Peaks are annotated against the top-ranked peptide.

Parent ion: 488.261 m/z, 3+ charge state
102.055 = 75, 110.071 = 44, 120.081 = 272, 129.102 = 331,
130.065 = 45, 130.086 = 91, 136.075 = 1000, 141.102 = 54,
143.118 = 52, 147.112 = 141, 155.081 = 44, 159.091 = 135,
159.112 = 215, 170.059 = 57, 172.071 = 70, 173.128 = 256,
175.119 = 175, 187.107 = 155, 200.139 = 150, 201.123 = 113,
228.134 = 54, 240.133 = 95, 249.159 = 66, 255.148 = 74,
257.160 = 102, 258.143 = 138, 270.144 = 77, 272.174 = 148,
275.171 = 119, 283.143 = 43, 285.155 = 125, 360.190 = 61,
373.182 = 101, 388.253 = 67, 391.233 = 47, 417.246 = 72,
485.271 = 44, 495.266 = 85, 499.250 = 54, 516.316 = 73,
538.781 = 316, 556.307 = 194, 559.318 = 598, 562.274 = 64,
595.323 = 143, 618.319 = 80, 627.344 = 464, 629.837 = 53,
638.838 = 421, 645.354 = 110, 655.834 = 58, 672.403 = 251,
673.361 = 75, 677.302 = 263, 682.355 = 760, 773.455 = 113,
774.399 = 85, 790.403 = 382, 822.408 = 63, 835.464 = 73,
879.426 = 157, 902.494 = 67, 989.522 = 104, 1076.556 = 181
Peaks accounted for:
- y12++, 682.355
- y5-H2O, 627.344
- y11++, 638.838
- y9++, 538.781
- a2, 159.112
- y9, 1076.556
- y1, 175.119
- b2, 187.107
- y10++, 595.323
- y6, 773.455
- y5, 645.354
- y8, 989.522
- y8++, 495.266
- imm E, 102.055
- y4, 516.316
- y3, 417.246
- y7, 902.494
- y11-H2O++, 629.837
Call: VSSLSSEKEVLER
How sure: confident
PTMs: none
Molecular formula: C61H107N17O24
Calculated mass: 1461.7675 Da
Matched intensity: 35%
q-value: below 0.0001
Residues the ladder does not order: L11-E12

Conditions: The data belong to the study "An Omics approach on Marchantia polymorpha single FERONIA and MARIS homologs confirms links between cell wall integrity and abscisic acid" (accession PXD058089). Organism: Marchantia polymorpha. The digest was prepared with trypsin. Spectra were acquired by HCD fragmentation; the instrument was Q Exactive Plus.